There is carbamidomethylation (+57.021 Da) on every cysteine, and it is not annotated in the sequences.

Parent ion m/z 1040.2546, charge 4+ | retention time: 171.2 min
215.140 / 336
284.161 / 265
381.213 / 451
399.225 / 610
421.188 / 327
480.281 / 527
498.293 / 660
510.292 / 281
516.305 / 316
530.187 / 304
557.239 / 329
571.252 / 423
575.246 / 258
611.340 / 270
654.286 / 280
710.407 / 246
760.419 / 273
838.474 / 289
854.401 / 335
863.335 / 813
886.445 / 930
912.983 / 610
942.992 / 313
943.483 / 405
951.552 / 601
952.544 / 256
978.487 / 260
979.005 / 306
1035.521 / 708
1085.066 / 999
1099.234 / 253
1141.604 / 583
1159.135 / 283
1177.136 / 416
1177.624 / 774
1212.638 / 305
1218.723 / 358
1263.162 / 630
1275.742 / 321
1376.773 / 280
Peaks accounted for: 760.42 = y7, 886.45 = y16²⁺, 942.99 = y17²⁺ +L, 978.49 = y18²⁺ +A, 1035.52 = y19²⁺ +N, 1085.07 = y20²⁺ +V, 1099.23 = y32³⁺, 575.25 = b5, 863.34 = b7 +CQ, 1263.16 = y24-H2O²⁺, 557.24 = b5-H2O, 284.16 = PSV internal, 399.23 = GIID internal
Proposed peptide: VCDSICQPGGIIDTVTAAMVNALPSVNRDEVDKDIEGAK
Probability: 0.60
Not ruled out: none
Measured neutral mass: 4156.989 Da

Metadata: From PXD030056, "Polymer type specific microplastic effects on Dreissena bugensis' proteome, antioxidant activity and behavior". Organism of origin: Dreissena rostriformis bugensis. Sample conditions: material: digestive gland. The protease used was trypsin. The data come from Q Exactive HF-X.